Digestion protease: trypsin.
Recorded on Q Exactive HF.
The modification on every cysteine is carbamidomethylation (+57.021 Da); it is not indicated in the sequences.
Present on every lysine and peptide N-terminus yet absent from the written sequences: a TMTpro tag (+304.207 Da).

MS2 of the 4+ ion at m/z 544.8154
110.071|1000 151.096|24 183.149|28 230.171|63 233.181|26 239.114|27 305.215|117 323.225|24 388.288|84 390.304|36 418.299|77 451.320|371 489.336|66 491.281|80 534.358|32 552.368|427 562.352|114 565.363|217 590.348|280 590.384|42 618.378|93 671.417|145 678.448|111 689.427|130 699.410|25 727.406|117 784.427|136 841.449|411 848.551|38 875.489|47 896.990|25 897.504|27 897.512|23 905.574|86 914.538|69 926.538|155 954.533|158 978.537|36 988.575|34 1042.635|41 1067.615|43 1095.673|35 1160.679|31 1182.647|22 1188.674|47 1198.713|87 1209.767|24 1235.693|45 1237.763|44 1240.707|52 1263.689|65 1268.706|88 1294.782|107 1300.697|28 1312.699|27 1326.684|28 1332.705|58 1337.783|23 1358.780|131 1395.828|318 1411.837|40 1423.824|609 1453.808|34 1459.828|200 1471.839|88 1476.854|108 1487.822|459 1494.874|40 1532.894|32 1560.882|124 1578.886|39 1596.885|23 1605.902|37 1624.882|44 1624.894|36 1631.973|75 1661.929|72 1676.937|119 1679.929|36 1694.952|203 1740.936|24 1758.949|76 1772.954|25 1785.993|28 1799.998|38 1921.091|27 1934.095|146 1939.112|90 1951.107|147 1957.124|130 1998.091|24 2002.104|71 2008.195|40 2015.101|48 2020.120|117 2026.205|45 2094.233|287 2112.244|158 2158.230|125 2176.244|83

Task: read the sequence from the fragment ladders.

Precursor neutral mass is 2175.232 Da (m/z 544.8154, charge state 4+).

y ladder as read from the C-terminus, with water plus a proton (19.018) as the base:
y1 451.320: +432.302 = K(+304.21)
y2 552.368: +101.048 = T
y3 689.427: +137.059 = H
y(n) 875.489: +186.062 = a gap that could be W, or A + D, or E + G
y(n) 988.575: +113.086 = L/I
y(n) 1198.713: +210.138 = a gap that could be L/I + P
y(n) 1411.837: +213.124 = a gap that could be G + R, or N + V
y(n) 1758.949: +347.112 = an unresolved gap
From the end of the y ladder to the whole peptide (MH+): 417.29 = L/I with the terminal +304.21

From a start of one proton (1.007), the b ions read from the N-terminal end:
b1 418.299: +417.292 = L/I with the terminal +304.21
b2 489.336: +71.037 = A
b3 618.378: +129.042 = E
b(n) 978.537: +360.159 = an unresolved gap
b(n) 1188.674: +210.137 = a gap that could be L/I + P
b(n) 1358.780: +170.106 = a gap that could be A + V, or G + L/I
b(n) 1487.822: +129.042 = E
b(n) 1624.882: +137.060 = H
How far from the last b ion to MH+ minus water? 533.35 = a gap that could be K(+304.21) + T

From b 618.378, y 1411.837 and the neutral mass: 147.03 = M(+15.99)
From b 1358.780, y 875.489 and the neutral mass: 57.02 = G

These steps get as far as LAEM[Oxidation](213.124 Da)(210.137 Da)LGEHTK, leaving the gaps open. L stands for leucine or isoleucine, which have the same mass.

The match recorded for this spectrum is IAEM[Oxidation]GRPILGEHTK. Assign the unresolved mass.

- GR: calculated 213.123, observed 213.124
- PI: calculated 210.137, observed 210.137
Peptide mass: 2175.233 Da (calculated).

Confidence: confident
Peak identities: Imm-H (110.071); b11-CH4SO (1423.824); b11 (1487.822); y2 (552.368); y1 (451.320); y13-CH4SO (1694.952); a11 (1459.828); y3-H2O (671.417); b10 (1358.780); y3 (689.427); b12-CH4SO (1560.882); cleaved tag (305.215); b10-CH4SO (1294.782); b3 (618.378); y8 (1198.713); p (2176.244); b1 (418.299); y13 (1758.949); b13-CH4SO (1661.929); b6-CH4SO (914.538); b2 (489.336); y5 (875.489); b8 (1188.674); b9-CH4SO (1237.763); b12 (1624.882); a3 (590.384); y11-CH4SO (1494.874); y10 (1411.837); b6 (978.537); a1 (390.304); y6 (988.575); y2-H2O (534.358); a8 (1160.679); y13-H2O (1740.936); y9-NH3 (1337.783); a12 (1596.885)
Probable second peptide in the scan: EGVHGGLINK [z=3] - b2 (491.281); y2 (565.363); b3 (590.348); y3 (678.448); b4 (727.406); b5 (784.427); b6 (841.449); y5 (848.551); y6 (905.574); b7 (954.533); y7 (1042.635); b8 (1067.615)